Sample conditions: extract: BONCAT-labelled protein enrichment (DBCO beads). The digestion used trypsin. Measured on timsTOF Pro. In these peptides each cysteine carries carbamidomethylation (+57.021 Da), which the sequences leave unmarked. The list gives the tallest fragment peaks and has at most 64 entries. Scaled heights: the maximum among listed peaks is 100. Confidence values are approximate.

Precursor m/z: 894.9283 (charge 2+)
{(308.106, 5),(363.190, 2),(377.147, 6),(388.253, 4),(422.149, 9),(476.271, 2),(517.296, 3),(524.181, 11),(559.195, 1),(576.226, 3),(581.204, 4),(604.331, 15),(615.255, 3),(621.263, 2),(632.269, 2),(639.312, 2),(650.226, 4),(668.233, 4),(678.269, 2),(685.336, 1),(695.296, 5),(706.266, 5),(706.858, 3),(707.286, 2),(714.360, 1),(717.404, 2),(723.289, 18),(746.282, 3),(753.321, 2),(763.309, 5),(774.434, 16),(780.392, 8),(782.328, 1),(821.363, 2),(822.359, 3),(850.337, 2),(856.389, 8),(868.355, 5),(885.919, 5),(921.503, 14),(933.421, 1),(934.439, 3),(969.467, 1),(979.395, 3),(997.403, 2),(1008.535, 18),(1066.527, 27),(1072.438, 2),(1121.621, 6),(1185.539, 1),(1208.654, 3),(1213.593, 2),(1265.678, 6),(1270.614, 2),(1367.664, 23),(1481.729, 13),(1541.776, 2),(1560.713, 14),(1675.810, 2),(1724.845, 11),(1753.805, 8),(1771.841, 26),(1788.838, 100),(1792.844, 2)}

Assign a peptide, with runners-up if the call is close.
NDFM[Oxidation]GSLSFGISELQK [99%]

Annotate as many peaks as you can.
mz,ion
377.147,b3
388.253,y3
517.296,y4
524.181,b4
581.204,b5
604.331,y5
650.226,b6-H2O
668.233,b6
706.858,y13++
717.404,y6
763.309,b7-H2O
774.434,y7
780.392,y14++
850.337,b8-H2O
868.355,b8
885.919,precursor-H2O++
921.503,y8
997.403,b9-H2O
1008.535,y9
1072.438,b10
1121.621,y10
1185.539,b11
1208.654,y11
1265.678,y12
1541.776,y14-H2O
1788.838,precursor